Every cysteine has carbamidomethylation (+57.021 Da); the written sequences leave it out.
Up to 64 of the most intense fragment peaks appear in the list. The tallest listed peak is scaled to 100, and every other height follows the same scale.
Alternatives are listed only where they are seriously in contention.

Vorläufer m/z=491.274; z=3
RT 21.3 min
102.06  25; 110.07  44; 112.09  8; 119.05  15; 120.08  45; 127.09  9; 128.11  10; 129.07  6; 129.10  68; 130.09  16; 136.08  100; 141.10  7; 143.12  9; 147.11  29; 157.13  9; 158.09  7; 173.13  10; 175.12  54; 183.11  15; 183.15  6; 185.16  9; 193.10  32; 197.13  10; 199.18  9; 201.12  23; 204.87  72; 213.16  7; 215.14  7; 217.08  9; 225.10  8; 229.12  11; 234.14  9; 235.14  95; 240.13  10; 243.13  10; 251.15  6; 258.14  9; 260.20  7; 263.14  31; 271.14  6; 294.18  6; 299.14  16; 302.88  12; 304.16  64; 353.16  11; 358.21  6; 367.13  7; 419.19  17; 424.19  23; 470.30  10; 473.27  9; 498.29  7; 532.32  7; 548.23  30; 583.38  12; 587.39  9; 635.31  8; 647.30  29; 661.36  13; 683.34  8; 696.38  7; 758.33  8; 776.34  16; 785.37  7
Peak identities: 175.12 y1; 304.16 y2; 419.19 y3; 548.23 y4; 647.30 y5; 776.34 y6; 470.30 b4; 583.38 b5; 158.09 y1-NH3; 758.33 y6-H2O; 102.06 imm E; 112.09 imm R-NH3
Hits:
#1 LKEVLLQ[Deamidated]VEDER (confidence 98%)
Modifications: deamidation on Q7
Intensity explained: 23%
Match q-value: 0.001
Protein match: Myosin-11 (Myh11, O08638)
Residues: 1851-1862
Species: Mus musculus
Order taken from the database: L1-V4

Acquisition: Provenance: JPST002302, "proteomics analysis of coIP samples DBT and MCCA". The sample comes from Mus musculus. Digestion was done with trypsin. Spectra from Q Exactive, fragmentation method HCD.